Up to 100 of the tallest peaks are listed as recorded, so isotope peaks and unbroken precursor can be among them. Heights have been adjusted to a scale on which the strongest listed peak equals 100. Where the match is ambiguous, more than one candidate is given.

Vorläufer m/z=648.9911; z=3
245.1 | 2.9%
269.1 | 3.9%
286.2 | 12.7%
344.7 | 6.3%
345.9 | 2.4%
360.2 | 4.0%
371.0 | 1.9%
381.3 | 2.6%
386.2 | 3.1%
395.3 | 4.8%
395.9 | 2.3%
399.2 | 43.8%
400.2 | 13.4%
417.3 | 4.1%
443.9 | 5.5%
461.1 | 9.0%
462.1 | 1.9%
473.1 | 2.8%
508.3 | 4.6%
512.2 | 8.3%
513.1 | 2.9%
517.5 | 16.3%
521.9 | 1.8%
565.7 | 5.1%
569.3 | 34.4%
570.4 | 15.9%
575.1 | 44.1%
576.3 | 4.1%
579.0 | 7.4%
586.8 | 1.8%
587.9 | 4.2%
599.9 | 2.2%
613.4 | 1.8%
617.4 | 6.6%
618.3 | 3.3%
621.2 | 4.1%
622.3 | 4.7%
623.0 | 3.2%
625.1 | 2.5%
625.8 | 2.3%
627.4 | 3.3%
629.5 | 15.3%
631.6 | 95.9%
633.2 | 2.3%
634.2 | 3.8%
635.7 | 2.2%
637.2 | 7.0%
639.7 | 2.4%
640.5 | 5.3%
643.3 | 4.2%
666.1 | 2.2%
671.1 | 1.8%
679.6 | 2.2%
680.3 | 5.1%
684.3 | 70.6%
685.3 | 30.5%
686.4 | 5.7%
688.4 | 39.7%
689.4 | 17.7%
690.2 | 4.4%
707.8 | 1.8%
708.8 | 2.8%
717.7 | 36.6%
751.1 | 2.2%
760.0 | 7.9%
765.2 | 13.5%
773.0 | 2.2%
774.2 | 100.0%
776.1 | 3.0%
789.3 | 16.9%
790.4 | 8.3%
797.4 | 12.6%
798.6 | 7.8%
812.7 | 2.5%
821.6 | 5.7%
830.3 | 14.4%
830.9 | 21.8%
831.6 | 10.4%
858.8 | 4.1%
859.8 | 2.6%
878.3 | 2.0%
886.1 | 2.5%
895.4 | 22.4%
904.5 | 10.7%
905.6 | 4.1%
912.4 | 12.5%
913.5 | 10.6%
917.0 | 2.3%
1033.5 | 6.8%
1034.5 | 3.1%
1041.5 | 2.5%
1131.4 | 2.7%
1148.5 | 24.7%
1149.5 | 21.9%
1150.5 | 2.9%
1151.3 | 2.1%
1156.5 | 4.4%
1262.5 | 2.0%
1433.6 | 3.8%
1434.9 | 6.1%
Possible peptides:
  [TMT6plex]-ESEITDEDIDGILE[Dehydrated]R, 0.85
Chemical formula: C79[13C]4H134N19[15N]O33; Matched intensity: 74%; Cleavages seen: 10 of 14; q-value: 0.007; Taxon: Homo sapiens
Ion assignments:
286.2: y2
399.2: y3
569.3: y5
684.3: y6
797.4: y7
912.4: y8
1041.5: y9
1156.5: y10
629.5: y11++
688.4: b4
789.3: b5
904.5: b6
1033.5: b7
517.5: b7++
1148.5: b8
575.1: b8++
631.6: b9++
1433.6: b11
717.7: b11++
774.2: b12++
830.9: b13++
269.1: y2-NH3
381.3: y3-H2O
895.4: y8-NH3
512.2: y4 or y9-H2O++
400.2: y3 M+1
570.4: y5 M+1
685.3: y6 M+1
689.4: b4 M+1
790.4: b5 M+1
798.6: y7 M+1
905.6: b6 M+1
1034.5: b7 M+1
1149.5: b8 M+1

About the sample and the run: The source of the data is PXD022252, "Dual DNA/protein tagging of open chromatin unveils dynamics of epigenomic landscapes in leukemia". Species: Homo sapiens. The proteins had been digested by trypsin. Note that the data were acquired on LTQ Orbitrap with CID fragmentation. Fragment m/z values are accurate only to about 0.5.